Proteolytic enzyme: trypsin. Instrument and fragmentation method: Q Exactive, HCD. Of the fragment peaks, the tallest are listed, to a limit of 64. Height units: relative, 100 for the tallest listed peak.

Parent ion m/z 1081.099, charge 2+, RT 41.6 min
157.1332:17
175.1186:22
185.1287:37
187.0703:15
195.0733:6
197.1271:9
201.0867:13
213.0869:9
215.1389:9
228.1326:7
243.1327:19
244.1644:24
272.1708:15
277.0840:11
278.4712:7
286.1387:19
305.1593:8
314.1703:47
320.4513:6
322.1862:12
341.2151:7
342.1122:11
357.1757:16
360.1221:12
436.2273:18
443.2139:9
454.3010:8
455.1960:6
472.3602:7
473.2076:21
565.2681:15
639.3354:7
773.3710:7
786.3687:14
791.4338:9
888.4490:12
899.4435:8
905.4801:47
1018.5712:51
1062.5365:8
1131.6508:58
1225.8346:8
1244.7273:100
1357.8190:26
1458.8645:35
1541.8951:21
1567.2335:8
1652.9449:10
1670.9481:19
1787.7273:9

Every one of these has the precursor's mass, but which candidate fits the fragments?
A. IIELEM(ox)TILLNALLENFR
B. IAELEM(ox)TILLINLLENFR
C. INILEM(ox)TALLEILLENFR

B, sequence IAELEM(ox)TILLINLLENFR. Count the b and y ions that match: 5 for A, 13 for B and 8 for C.

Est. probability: 99%
Peak labels: a(2) (157.1332), y(1) (175.1186), b(2) (185.1287), TI-H2O internal (197.1271), AE internal (201.0867), TI internal (215.1389), IN internal (228.1326), EL internal (243.1327), EM(ox) internal (277.0840), y(2)-NH3 (305.1593), b(3) (314.1703), y(2) (322.1862), LIN internal (341.2151), LEN internal (357.1757), y(3) (436.2273), AELE internal (443.2139), LLIN internal (454.3010), y(4) (565.2681), b(6)-CH4SO (639.3354), b(7)-H2O (786.3687), y(6) (791.4338), y(7)-NH3 (888.4490), b(8)-H2O (899.4435), y(7) (905.4801), y(8) (1018.5712), y(9) (1131.6508), y(10) (1244.7273), y(11) (1357.8190), y(12) (1458.8645), y(13)-CH4SO (1541.8951), y(14)-CH4SO (1670.9481)